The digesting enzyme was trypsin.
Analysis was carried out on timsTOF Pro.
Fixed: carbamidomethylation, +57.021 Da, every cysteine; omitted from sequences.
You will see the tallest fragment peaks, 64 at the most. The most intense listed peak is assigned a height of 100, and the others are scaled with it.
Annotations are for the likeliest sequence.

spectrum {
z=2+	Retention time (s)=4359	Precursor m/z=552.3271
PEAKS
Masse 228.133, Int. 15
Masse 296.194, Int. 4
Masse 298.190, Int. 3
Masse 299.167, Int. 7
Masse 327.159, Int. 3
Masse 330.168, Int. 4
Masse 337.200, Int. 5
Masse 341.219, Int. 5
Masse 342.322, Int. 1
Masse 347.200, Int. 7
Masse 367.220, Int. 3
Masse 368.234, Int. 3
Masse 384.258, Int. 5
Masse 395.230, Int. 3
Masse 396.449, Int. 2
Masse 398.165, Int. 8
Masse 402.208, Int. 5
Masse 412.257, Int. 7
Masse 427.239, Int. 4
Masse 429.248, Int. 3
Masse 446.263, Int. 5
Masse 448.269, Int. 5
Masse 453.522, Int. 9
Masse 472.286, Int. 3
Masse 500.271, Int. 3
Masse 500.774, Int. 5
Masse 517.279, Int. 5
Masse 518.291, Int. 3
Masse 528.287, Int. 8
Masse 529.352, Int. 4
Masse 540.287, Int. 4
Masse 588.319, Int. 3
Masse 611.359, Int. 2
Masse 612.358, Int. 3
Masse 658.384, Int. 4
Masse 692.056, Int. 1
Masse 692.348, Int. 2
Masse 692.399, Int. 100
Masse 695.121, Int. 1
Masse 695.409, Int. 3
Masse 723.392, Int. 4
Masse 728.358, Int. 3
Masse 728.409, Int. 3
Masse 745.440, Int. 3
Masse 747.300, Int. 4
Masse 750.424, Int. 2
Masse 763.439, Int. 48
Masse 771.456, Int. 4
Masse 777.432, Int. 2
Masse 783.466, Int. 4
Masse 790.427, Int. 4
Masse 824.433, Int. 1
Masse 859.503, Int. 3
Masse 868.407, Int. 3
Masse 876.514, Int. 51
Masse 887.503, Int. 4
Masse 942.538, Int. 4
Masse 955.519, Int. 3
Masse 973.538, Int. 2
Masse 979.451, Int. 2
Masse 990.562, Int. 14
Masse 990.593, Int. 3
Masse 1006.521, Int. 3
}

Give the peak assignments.
y4 (448.27), y6 +PF (692.40), y7 +A (763.44), y8 +L (876.51), y9 +N (990.56), b2 +IN (228.13), b3 +L (341.22), b4 +A (412.26), y8-NH3 (859.50), y9-NH3 (973.54), b4-NH3 (395.23), a4 (384.26), internal-LAPF (429.25)

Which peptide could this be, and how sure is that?
#1 INLAPFLSTK - 99%

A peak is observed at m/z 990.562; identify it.
m/z 990.562 represents y9, namely the last 9 residues (NLAPFLSTK), charge 1+.

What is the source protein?
Glycine/D-amino acid oxidase (SAMN05444388_10138, A0A1M5FPL2), residues 107 to 116; the same sequence is also encoded elsewhere (other genes: 1).